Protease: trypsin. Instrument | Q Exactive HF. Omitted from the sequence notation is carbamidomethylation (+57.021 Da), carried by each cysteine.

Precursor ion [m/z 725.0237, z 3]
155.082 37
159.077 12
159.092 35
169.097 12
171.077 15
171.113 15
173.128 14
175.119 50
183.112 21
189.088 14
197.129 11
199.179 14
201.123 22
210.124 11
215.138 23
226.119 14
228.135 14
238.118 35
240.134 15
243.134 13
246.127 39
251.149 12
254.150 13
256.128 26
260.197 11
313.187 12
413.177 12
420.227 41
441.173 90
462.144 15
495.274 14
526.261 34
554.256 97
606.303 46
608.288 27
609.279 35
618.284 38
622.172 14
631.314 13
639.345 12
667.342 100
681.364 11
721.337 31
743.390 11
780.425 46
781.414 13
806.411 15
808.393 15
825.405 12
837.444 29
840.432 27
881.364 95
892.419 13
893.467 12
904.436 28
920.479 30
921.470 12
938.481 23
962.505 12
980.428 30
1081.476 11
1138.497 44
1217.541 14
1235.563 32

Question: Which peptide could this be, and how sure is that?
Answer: STDHILIGTPGTVCDWCLK [90%]

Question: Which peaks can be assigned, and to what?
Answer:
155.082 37 int(PG)
159.077 12 int(GT)
159.092 35 imm(W)
169.097 12 n/a
171.077 15 b2-H2O
171.113 15 int(IG)
173.128 14 int(TV-CO)
175.119 50 n/a
183.112 21 int(TV-H2O)
189.088 14 b2
197.129 11 n/a
199.179 14 n/a
201.123 22 int(TV)
210.124 11 n/a
215.138 23 n/a
226.119 14 n/a
228.135 14 n/a
238.118 35 int(GTP-H2O)
240.134 15 n/a
243.134 13 n/a
246.127 39 n/a
251.149 12 int(HI)
254.150 13 n/a
256.128 26 int(GTP)
260.197 11 y2
313.187 12 n/a
413.177 12 a4
420.227 41 y3
441.173 90 b4
462.144 15 int(CDW)
495.274 14 n/a
526.261 34 a5
554.256 97 b5
606.303 46 y4
608.288 27 n/a
609.279 35 y10-H2O^2
618.284 38 y10^2
622.172 14 int(CDWC)
631.314 13 n/a
639.345 12 a6
667.342 100 b6
681.364 11 n/a
721.337 31 y5
743.390 11 n/a
780.425 46 b7
781.414 13 n/a
806.411 15 n/a
808.393 15 n/a
825.405 12 n/a
837.444 29 b8
840.432 27 n/a
881.364 95 y6
892.419 13 n/a
893.467 12 n/a
904.436 28 n/a
920.479 30 b9-H2O
921.470 12 n/a
938.481 23 b9
962.505 12 n/a
980.428 30 y7
1081.476 11 y8
1138.497 44 y9
1217.541 14 y10-H2O
1235.563 32 y10

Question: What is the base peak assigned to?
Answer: For m/z 667.342, the assignment is b6: the first 6 residues (STDHIL), charge 1+.

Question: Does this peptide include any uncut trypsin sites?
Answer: The peptide contains none.

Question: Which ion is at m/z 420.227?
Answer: Ion y3 is the peak at m/z 420.227: the last 3 residues (CLK), charge 1+.